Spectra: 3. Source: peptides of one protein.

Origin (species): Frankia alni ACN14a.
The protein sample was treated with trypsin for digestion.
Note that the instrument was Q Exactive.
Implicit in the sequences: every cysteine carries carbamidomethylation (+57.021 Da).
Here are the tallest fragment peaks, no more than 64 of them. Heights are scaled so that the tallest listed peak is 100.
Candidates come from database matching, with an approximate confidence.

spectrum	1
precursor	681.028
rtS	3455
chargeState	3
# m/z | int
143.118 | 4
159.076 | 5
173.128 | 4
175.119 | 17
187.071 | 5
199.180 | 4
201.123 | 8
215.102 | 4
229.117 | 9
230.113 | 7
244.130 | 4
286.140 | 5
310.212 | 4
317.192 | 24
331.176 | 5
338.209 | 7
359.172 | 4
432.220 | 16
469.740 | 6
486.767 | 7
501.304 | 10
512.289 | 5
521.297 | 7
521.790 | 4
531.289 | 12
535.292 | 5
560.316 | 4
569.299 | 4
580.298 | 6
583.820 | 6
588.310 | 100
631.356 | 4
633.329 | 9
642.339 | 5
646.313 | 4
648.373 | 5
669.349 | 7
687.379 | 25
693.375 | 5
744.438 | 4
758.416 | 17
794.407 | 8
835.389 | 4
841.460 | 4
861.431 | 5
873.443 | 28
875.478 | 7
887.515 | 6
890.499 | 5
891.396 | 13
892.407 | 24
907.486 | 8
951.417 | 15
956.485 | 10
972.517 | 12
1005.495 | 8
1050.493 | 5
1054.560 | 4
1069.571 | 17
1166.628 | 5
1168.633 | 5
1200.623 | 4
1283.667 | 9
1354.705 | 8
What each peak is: y1 (175.119), y3 (317.192), y4 (432.220), y5 (531.289), y6 (588.310), y7 (687.379), y8 (758.416), y9 (873.443), y10 (972.517), y12 (1200.623), y13^2+ (669.349), b3 (230.113), b8 (841.460), b9 (956.485), b10 (1069.571), b10^2+ (535.292), b11 (1168.633), b12 (1283.667), b12^2+ (642.339), b13 (1354.705), b4-H2O (359.172), b9-H2O^2+ (469.740), b12-H2O^2+ (633.329), GT internal (159.076), DA internal (187.071), DL-CO internal (201.123), VD internal (215.102), DL internal (229.117), VDA internal (286.140)
Peptide: AGTFLTLHDLVDAVGVDAAR (prob. 99%)

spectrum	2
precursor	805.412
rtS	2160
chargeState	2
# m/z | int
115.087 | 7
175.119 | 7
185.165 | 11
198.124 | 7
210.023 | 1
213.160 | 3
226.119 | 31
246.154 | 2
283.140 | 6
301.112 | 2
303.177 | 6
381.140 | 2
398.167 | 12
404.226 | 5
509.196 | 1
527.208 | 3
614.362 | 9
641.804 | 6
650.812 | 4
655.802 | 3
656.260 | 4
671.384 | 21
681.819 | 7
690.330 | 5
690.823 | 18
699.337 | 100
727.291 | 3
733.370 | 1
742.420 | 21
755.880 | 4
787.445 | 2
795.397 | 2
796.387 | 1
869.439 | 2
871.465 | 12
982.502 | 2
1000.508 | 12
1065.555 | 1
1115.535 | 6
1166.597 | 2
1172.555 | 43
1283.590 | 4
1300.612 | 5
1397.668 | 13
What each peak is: y1 (175.119), y2 (246.154), y3 (303.177), y4 (404.226), y6 (614.362), y7 (671.384), y8 (742.420), y9 (871.465), y10 (1000.508), y11 (1115.535), y12 (1172.555), y13 (1300.612), y13^2+ (650.812), y14 (1397.668), y14^2+ (699.337), y15^2+ (755.880), b2 (213.160), y10-H2O (982.502), y13-NH3 (1283.590), y13-H2O^2+ (641.804), y14-H2O^2+ (690.330), y14-NH3^2+ (690.823), a2 (185.165), PQ-CO internal (198.124), PQ internal (226.119), PQG internal (283.140), PQGD internal (398.167), PQGDE internal (527.208)
Peptide: VLPQGDEEAGPLTGAR (prob. 99%)

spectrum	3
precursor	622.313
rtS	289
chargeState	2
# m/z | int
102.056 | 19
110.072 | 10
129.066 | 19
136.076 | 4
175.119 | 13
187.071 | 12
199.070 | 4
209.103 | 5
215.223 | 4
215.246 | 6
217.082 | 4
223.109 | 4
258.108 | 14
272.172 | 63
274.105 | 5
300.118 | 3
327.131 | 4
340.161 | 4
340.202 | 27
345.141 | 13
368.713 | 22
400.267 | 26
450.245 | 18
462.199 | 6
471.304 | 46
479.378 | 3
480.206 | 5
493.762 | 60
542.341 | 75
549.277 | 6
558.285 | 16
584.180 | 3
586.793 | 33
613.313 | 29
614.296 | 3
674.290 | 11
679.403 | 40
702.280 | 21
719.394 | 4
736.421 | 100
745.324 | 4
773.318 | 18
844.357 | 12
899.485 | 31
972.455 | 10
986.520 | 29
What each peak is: y1 (175.119), y2 (272.172), y3 (400.267), y4 (471.304), y5 (542.341), y6 (679.403), y6^2+ (340.202), y7 (736.421), y7^2+ (368.713), y8 (899.485), y8^2+ (450.245), y9 (986.520), y9^2+ (493.762), y10^2+ (558.285), y11^2+ (586.793), b2 (129.066), b3 (258.108), b4 (345.141), b7 (702.280), b8 (773.318), b9 (844.357), b10 (972.455), y7-NH3 (719.394), y10-H2O^2+ (549.277), b4-H2O (327.131), a7 (674.290), a8 (745.324), p-H2O^2+ (613.313), GE internal (187.071), ES-H2O internal (199.070), HA internal (209.103), ES internal (217.082), GES internal (274.105), immonium E (102.056), immonium H (110.072), immonium Y (136.076)
Peptide: AGESYGHAAKPR (prob. 99%)

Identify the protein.
Arginine--tRNA ligase (argS, Q0RD93).

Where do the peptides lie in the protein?
AGESYGHAAKPR (107-118), AGTFLTLHDLVDAVGVDAAR (379-398), VLPQGDEEAGPLTGAR (511-526).

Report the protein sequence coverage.
The coverage comes to 48 of 552 residues, or 9%.